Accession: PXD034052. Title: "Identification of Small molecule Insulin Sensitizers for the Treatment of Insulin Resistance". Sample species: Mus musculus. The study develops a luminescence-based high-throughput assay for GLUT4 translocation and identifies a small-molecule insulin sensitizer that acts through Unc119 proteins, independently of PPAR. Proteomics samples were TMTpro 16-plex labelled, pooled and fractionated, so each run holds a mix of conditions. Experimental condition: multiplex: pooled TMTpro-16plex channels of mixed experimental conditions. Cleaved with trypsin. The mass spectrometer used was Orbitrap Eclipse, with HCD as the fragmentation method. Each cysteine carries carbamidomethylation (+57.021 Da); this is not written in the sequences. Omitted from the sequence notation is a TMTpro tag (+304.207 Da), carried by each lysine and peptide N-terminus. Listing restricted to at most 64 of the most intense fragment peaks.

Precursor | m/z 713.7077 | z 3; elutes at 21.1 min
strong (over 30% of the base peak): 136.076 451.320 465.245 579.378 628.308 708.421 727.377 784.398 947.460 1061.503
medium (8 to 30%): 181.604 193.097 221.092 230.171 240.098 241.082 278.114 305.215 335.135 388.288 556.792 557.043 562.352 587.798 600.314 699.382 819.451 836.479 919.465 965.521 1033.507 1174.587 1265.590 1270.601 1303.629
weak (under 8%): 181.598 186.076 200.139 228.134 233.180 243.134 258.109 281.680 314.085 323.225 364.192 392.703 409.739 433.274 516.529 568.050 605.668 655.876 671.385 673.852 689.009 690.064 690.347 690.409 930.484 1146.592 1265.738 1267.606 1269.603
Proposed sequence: CYVGYNIEQEQK (confidence 0.99)
Elemental formula: C82[13C]14H149N19[15N]4O29S | Bond coverage: 11 of 11 | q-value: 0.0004 | Precursor neutral mass: 2138.101 Da | Specificity: one end was not made by the enzyme | Residues whose order the peaks leave open: none
Ions assigned: y1+ (451.320), y2+ (579.378), y3+ (708.421), y4+ (836.479), y5+ (965.521), b1+ (465.245), b2+ (628.308), b3+ (727.377), b4+ (784.398), b5+ (947.460), b6+ (1061.503), b7+ (1174.587), b8+ (1303.629), y2-NH3+ (562.352), y2-NH3++ (281.680), y3-H2O+ (690.409), y4-NH3+ (819.451), y4-H2O++ (409.739), a2+ (600.314), a3+ (699.382), a5+ (919.465), a6+ (1033.507), a7+ (1146.592), int(GY-CO) (193.097), int(NI-CO) (200.139), int(GY) (221.092), int(NI) (228.134), int(EQ-H2O) (240.098), int(IE) (243.134), int(EQ) (258.109), int(YN) (278.114), int(GYN) (335.135), imm Y (136.076), intact tag (305.215)